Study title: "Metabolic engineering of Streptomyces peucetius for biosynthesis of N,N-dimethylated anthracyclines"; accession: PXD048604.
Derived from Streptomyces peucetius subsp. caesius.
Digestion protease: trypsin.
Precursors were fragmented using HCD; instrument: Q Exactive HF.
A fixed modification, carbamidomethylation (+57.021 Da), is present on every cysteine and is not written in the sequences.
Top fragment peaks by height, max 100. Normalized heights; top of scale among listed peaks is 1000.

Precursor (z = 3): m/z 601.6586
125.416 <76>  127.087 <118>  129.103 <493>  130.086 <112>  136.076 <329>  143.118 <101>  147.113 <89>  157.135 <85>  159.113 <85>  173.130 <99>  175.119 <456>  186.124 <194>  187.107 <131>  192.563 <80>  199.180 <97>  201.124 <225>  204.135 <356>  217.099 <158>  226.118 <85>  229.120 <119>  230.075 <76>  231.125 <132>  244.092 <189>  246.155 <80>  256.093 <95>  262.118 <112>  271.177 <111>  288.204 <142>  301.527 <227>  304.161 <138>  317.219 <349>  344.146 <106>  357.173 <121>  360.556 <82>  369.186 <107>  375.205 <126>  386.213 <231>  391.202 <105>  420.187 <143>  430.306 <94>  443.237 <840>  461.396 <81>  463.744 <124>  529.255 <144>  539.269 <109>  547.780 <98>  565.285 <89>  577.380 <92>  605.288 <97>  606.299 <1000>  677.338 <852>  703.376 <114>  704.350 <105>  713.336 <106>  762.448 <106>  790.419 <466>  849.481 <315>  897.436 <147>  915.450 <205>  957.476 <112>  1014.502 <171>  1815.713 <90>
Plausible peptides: {"FNKHADQLSANFLLGK": 0.99}
Modifications: none
Calculated mass: 1801.9475 Da
Neutral mass: 1801.954 Da
Marked peaks: 129.103 is y1-H2O; 130.086 is y1-NH3; 147.113 is y1; 159.113 is y3(2+); 186.124 is y2-H2O; 187.107 is y2-NH3; 204.135 is y2; 262.118 is b2; 317.219 is y3; 357.173 is b6(2+); 430.306 is y4; 547.780 is b10-H2O(2+); 577.380 is y5; 605.288 is b11-NH3(2+); 713.336 is b6; 762.448 is y7; 849.481 is y8